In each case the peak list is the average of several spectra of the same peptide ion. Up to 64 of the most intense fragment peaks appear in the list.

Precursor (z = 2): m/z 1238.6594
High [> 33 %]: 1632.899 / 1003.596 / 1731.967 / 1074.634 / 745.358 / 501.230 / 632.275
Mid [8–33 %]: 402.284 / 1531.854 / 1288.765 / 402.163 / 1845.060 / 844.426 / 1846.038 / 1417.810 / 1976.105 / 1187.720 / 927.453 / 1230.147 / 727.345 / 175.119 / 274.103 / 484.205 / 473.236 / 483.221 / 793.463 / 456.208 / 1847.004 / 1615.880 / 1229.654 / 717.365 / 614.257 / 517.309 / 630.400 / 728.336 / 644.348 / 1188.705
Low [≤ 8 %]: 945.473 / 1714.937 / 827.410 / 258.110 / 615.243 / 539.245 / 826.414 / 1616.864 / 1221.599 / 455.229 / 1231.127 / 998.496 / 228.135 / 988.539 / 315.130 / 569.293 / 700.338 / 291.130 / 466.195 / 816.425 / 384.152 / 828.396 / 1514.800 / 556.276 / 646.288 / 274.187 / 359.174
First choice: SGEQVMLVTNETLAPLYLDKVR
Est. probability: 0.99
Modified residues: none | Bond coverage: 18 of 21 | Protein match: 3-dehydroquinate synthase (aroB, P07639) | Residues: 33-54 | Order not shown by the fragments: S1-E3, P15-L16
Ion assignments:
y1 175.119
y2 274.187
y3 402.284
y4 517.309
y5 630.400
y6 793.463
y8 1003.596
y9 1074.634
y10 1187.720
y11 1288.765
y12 1417.810
y13 1531.854
y14 1632.899
y15 1731.967
y16 1845.060
y17 1976.105
b3 274.103
b4 402.163
b5 501.230
b6 632.275
b7 745.358
b8 844.426
b9 945.473
y14-NH3 1615.880
y15-NH3 1714.937
b4-H2O 384.152
b5-H2O 483.221
b5-NH3 484.205
b6-H2O 614.257
b6-NH3 615.243
b7-H2O 727.345
b7-NH3 728.336
b8-H2O 826.414
a5 473.236
a7 717.365
a8 816.425
precursor-H2O²⁺ 1229.654
precursor-NH3²⁺ 1230.147
int(QV) 228.135
int(EQ) 258.110
int(GEQ) 315.130
int(QVM) 359.174
y10 13C 1188.705
y14-NH3 13C 1616.864
y16 13C 1846.038

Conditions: Sample from Escherichia coli. Fragmentation technique: HCD.